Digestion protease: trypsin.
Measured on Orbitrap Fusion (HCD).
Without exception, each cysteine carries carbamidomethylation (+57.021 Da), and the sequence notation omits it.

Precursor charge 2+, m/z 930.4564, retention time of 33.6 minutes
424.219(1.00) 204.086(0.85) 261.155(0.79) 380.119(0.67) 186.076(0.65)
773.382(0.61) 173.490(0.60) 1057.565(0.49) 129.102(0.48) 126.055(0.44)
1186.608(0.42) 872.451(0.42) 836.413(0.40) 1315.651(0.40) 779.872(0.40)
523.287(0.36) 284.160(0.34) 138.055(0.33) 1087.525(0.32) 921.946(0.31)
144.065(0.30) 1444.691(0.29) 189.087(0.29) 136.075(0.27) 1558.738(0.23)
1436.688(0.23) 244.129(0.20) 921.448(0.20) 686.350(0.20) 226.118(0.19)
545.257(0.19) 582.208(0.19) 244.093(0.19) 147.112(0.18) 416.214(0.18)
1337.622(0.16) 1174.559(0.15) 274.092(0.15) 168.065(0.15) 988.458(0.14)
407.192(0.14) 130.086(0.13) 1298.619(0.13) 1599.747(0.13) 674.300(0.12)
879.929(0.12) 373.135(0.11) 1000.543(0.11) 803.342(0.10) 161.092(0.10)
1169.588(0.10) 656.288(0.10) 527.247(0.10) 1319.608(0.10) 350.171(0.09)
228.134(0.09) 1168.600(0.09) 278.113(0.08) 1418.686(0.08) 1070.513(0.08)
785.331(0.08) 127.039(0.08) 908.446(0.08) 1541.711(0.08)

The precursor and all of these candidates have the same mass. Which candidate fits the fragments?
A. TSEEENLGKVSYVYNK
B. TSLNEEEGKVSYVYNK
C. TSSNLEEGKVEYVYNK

(B)

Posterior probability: 0.99
Fragment matches: 424.219 (y3), 261.155 (y2), 773.382 (y6), 1057.565 (y9), 129.102 (y1-H2O), 1186.608 (y10), 872.451 (y7), 836.413 (y14^2), 1315.651 (y11), 779.872 (y13^2), 523.287 (y4), 284.160 (b3-H2O), 1087.525 (b10), 921.946 (precursor-NH3^2), 1444.691 (y12), 189.087 (b2), 136.075 (immonium Y), 1558.738 (y13), 1436.688 (b13), 244.129 (y2-NH3), 921.448 (precursor-H2O^2), 686.350 (y5), 545.257 (b5), 244.093 (internal NE), 147.112 (y1), 416.214 (b4), 1337.622 (b12), 1174.559 (b11), 988.458 (b9), 407.192 (y3-NH3), 130.086 (y1-NH3), 1298.619 (y11-NH3), 1599.747 (b14), 674.300 (b6), 879.929 (y15^2), 373.135 (internal NEE), 1000.543 (y8), 803.342 (b7), 161.092 (a2), 1169.588 (y10-NH3), 656.288 (b6-H2O), 527.247 (b5-H2O), 1319.608 (b12-H2O), 350.171 (internal VSY), 228.134 (internal LN), 1168.600 (y10-H2O), 278.113 (internal YN), 1418.686 (b13-H2O), 785.331 (b7-H2O), 1541.711 (y13-NH3)